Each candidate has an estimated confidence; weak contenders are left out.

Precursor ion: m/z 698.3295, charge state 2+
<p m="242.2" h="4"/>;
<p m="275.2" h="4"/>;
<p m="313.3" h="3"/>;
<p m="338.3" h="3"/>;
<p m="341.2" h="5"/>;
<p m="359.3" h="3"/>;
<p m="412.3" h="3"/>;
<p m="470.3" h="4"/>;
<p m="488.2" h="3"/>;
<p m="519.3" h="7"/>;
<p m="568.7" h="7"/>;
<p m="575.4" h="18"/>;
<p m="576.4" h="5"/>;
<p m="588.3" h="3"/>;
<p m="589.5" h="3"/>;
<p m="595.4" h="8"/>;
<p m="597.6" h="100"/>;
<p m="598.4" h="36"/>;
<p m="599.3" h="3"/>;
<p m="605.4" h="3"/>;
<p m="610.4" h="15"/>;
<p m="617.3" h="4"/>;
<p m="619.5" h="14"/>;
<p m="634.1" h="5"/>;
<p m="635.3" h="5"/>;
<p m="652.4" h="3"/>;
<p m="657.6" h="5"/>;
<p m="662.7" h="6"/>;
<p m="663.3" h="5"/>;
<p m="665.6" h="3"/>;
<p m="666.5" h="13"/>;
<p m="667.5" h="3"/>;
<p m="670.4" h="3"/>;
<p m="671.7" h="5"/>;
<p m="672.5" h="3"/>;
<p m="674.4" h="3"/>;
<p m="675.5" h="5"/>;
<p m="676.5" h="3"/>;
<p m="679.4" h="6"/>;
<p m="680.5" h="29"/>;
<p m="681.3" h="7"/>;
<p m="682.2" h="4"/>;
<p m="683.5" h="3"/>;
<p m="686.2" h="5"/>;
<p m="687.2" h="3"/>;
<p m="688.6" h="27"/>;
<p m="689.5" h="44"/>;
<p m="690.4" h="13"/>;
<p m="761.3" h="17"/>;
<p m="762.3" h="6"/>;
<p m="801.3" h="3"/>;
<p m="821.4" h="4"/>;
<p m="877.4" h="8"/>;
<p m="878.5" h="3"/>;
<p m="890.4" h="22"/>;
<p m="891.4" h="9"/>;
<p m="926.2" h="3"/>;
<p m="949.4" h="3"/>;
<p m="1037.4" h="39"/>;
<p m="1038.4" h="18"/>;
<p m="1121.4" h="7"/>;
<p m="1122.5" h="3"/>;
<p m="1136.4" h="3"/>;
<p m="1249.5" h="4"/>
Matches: {"ASTVFEADYHQK": "almost certain, 99%"}
Chemical formula: C62H90N16O21
Mass error: -1.6 ppm
Matched intensity: 43%
Backbone bonds with an ion: 9 of 11
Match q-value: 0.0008
Order not fixed by the main ion series: A1-S2, A7-D8
Fragment assignments: y2 (275.2), y3 (412.3), y4 (575.4), y6 (761.3), y7 (890.4), y8 (1037.4), y8++ (519.3), y9 (1136.4), y9++ (568.7), y10++ (619.5), b6 (635.3), b8 (821.4), b10 (1121.4), b11 (1249.5), y10-H2O++ (610.4), b3-H2O (242.2), b4-H2O (341.2), b5-H2O (488.2), b6-H2O (617.3), precursor-H2O++ (689.5), y4 iso1 (576.4), y6 iso1 (762.3), y7 iso1 (891.4), y8 iso1 (1038.4), b10 iso1 (1122.5)

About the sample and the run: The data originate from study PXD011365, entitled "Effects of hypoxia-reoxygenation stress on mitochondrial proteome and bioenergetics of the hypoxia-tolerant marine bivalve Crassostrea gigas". The sample under study is from Magallana gigas. Conditions of this sample: material: gill mitochondria; extract: phosphoprotein-enriched mitochondrial proteins. Proteolysis was carried out with trypsin. MS2 resolution: low (0.5 m/z tolerance).